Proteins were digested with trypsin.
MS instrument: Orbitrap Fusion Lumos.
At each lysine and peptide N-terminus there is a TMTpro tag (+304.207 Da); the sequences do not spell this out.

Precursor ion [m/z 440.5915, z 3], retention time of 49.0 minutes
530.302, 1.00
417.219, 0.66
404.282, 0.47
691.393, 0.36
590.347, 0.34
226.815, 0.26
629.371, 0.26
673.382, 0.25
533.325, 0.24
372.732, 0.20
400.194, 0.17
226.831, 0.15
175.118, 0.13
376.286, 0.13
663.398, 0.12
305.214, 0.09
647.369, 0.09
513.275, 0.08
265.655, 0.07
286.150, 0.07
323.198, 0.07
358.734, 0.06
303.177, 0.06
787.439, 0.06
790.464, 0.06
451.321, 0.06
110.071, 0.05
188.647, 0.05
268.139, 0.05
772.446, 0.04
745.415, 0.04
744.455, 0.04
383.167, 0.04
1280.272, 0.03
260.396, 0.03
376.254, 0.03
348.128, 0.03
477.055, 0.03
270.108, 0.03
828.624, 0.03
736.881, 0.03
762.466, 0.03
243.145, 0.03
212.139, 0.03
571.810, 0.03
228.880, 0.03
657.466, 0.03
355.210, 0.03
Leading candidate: VEGTVLNQR
Estimated confidence: high, 99%
Runners-up: nothing close
Modified residues: only the fixed ones; Calculated mass: 1318.7530 Da; Intensity explained: 75%; Bonds covered: 8 of 8; Precursor neutral mass: 1318.753 Da
Labelled peaks:
y4: 530.30
y3: 417.22
b1: 404.28
b4: 691.39
b3: 590.35
y5: 629.37
b4-H2O: 673.38
b2: 533.33
y3-NH3: 400.19
y1: 175.12
a1: 376.29
a4: 663.40
cleaved tag: 305.21
y4-NH3: 513.28
y4++: 265.66
y2-NH3: 286.15
y2: 303.18
y7: 787.44
b5: 790.46
b5-H2O: 772.45
a5: 762.47